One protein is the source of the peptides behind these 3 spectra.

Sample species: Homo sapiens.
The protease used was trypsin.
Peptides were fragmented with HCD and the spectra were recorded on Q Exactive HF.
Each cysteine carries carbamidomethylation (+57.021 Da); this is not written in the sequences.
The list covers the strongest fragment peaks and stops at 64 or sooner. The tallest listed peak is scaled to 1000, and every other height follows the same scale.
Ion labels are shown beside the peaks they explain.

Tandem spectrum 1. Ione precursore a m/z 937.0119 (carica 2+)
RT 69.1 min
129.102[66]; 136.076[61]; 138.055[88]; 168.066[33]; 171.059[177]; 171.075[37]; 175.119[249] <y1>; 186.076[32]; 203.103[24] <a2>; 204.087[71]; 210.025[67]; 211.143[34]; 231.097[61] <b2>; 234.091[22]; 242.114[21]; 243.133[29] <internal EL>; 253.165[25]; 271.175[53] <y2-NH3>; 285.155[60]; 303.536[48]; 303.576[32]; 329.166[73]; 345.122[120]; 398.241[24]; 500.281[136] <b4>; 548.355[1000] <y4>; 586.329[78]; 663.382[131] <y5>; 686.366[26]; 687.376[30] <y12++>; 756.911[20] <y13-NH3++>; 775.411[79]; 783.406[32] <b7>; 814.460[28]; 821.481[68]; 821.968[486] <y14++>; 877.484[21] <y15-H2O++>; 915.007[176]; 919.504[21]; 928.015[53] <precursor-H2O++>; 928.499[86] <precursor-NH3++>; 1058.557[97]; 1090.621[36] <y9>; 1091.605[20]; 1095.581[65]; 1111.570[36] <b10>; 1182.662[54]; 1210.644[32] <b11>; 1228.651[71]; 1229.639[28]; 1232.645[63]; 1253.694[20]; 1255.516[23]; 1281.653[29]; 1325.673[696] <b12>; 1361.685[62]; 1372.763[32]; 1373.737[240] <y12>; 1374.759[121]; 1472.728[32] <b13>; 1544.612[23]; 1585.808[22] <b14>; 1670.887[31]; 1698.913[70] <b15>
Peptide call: TELRPGETLNVN[+0.9840]FLLR
Certainty: 99%

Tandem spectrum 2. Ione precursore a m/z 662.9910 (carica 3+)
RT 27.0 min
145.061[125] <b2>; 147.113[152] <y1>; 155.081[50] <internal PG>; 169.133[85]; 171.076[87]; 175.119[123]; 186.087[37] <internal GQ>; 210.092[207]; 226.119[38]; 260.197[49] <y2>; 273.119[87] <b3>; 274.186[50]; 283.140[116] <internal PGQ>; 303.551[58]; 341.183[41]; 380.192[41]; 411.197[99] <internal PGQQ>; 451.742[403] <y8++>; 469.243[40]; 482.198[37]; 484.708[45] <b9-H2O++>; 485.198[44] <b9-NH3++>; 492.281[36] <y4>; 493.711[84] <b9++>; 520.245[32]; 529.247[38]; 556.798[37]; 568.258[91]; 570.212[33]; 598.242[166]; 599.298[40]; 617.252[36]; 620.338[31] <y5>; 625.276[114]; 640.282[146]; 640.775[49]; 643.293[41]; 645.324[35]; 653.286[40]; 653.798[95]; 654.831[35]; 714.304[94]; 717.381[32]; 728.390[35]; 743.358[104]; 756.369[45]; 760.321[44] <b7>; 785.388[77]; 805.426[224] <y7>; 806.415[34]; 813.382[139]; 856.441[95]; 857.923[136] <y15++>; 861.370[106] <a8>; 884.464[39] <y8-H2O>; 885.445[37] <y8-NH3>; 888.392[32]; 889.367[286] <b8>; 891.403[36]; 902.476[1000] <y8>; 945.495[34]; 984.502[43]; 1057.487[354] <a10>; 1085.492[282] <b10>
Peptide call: SGQSEDRQ[+0.9840]PVPGQQMTLK
Certainty: 98%

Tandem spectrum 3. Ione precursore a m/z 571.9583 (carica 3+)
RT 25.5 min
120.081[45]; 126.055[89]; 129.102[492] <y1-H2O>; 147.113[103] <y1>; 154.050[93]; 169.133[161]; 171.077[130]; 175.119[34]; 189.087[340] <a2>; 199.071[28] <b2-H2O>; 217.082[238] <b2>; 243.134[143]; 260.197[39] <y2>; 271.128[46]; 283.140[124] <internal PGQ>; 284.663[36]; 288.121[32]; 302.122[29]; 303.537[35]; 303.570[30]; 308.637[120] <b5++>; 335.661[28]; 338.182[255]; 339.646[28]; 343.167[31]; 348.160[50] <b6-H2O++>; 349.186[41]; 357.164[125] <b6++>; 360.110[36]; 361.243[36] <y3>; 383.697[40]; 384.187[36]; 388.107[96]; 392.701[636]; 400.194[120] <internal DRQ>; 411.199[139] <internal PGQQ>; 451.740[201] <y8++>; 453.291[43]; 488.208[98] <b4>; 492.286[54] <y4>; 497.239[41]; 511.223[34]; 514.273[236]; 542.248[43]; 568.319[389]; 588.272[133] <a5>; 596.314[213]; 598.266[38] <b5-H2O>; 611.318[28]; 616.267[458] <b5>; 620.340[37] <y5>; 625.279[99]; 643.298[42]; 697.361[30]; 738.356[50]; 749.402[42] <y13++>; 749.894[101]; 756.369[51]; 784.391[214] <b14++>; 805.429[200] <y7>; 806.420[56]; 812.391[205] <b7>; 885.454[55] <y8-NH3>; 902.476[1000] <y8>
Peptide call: SEDRQPVPGQQMTLK
Certainty: 99%

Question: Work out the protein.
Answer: Complement C3 (C3, P01024).